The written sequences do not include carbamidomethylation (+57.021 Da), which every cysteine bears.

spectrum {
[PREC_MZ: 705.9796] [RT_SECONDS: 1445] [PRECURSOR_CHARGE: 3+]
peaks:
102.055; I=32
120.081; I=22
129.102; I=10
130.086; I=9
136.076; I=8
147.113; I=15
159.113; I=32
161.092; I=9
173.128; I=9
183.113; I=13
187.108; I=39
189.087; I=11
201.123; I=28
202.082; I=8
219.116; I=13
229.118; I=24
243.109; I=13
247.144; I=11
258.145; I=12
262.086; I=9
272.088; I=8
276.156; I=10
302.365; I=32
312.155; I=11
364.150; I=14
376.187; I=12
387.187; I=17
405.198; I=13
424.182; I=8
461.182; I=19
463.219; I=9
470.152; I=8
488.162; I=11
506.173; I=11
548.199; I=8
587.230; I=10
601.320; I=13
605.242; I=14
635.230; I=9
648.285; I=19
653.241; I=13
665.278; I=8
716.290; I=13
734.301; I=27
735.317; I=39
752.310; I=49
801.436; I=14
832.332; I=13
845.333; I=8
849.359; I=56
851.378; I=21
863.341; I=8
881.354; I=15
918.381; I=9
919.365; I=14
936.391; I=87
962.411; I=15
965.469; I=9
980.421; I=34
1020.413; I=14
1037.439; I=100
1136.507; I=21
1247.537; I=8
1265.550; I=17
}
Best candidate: VSSDSEFVEVTSNSNEEEK - secure, 99%
Molecular formula: C86H134N22O40
Theoretical neutral mass: 2114.9128 Da
Precursor error: +2.0 ppm
Intensity explained: 77%
Backbone bonds with an ion: 13 of 18
From protein: Small ribosomal subunit protein uS2 (rpsB, Q5ZUS8)
Location: 233-251
Species: Legionella pneumophila
Measured neutral mass: 2114.917 Da
Interpreted peaks: immonium E at 102.055, immonium F at 120.081, y1-H2O at 129.102, y1-NH3 at 130.086, y1 at 147.113, a2 at 159.113, internal-TS-CO at 161.092, internal-VT-CO at 173.128, internal-VT-H2O at 183.113, b2 at 187.108, internal-TS at 189.087, internal-VT at 201.123, internal-SN at 202.082, internal-VE at 229.118, internal-FV at 247.144, y2-H2O at 258.145, y2 at 276.156, internal-SEF at 364.150, internal-EFV at 376.187, y3-H2O at 387.187, y3 at 405.198, internal-SEFV at 463.219, b6-H2O at 587.230, b6 at 605.242, y5 at 648.285, b7-H2O at 734.301, y6 at 735.317, b7 at 752.310, y7-NH3 at 832.332, y7 at 849.359, b8 at 851.378, y8-H2O at 918.381, y8-NH3 at 919.365, y8 at 936.391, b9-H2O at 962.411, b9 at 980.421, y9-NH3 at 1020.413, y9 at 1037.439, y10 at 1136.507, y11-H2O at 1247.537, y11 at 1265.550

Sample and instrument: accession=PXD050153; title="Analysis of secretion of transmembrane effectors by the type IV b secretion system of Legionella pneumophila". The sample analysed here came from Legionella pneumophila. The proteins underwent trypsin digestion. The spectra come from Q Exactive, and fragmentation was by HCD.